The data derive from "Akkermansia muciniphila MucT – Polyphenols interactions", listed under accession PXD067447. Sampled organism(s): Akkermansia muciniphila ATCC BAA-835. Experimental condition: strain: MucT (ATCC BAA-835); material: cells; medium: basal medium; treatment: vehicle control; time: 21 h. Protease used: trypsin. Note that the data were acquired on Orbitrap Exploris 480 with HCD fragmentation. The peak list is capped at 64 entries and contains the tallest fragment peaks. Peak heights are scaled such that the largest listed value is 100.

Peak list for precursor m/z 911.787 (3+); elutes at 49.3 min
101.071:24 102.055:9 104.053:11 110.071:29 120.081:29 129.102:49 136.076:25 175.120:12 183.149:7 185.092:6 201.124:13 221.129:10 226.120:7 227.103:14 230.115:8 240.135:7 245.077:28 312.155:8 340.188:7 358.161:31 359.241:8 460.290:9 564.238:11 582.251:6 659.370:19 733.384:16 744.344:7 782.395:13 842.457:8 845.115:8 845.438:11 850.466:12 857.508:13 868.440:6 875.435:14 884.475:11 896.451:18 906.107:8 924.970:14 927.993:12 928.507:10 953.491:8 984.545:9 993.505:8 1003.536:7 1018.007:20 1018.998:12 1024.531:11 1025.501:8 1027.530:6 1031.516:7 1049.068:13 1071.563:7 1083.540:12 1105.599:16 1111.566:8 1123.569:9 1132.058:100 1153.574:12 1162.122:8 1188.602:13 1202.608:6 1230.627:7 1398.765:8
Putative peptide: EDILPMWVADMDFRTAPAVTDAIR
Posterior probability: 98%
Competing matches: none
Formula: C121H189N31O37S2
Theoretical neutral mass: 2732.3302 Da
Cleavages seen: 11 of 23
Neutral mass: 2732.339 Da
Stretches of unproven order: E1-D2, A9-D10, M11-D12, F13-D21, A22-I23
Ion assignments: 102.055 = a1; 104.053 = Imm-M; 120.081 = Imm-F; 175.120 = y1; 240.135 = int. APA; 245.077 = b2; 358.161 = b3; 359.241 = y3; 659.370 = y12^2; 782.395 = y14^2; 875.435 = y16^2; 906.107 = prec-17^3; 924.970 = y17^2; 1018.007 = y18^2; 1083.540 = y19^2; 1132.058 = y20^2; 1188.602 = y21^2